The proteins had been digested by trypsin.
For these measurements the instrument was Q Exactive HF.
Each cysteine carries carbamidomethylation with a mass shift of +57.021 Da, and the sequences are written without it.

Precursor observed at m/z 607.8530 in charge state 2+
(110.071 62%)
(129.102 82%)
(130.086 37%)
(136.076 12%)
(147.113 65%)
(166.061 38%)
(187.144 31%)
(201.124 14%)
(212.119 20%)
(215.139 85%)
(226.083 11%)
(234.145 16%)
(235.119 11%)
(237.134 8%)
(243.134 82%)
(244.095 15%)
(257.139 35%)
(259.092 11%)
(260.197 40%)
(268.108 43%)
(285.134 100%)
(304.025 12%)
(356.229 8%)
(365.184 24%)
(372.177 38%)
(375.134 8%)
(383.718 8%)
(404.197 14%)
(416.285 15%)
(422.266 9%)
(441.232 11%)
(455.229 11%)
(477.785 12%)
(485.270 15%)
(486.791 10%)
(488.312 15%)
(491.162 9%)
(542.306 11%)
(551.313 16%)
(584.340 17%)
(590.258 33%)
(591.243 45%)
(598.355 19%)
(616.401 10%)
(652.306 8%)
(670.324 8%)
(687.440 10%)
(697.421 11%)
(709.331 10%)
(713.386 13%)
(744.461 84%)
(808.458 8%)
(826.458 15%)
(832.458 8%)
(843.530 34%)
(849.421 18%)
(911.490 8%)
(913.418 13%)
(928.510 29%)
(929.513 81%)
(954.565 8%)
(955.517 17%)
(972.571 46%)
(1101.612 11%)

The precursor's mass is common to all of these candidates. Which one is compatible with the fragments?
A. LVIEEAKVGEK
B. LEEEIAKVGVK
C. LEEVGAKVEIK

C
Per candidate, the matched b and y ions number 4 for A, 10 for B and 16 for C.

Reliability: almost certain, 99%
Identified fragments: 129.102 y1-H2O; 130.086 y1-NH3; 147.113 y1; 215.139 a2; 243.134 b2; 259.092 internal EE; 260.197 y2; 356.229 internal VGAK; 372.177 b3; 422.266 y8^2; 477.785 y9-H2O^2; 486.791 y9^2; 488.312 y4; 542.306 y10-H2O^2; 551.313 y10^2; 616.401 y5; 687.440 y6; 744.461 y7; 808.458 b8-H2O; 826.458 b8; 843.530 y8; 954.565 y9-H2O; 955.517 b9; 972.571 y9; 1101.612 y10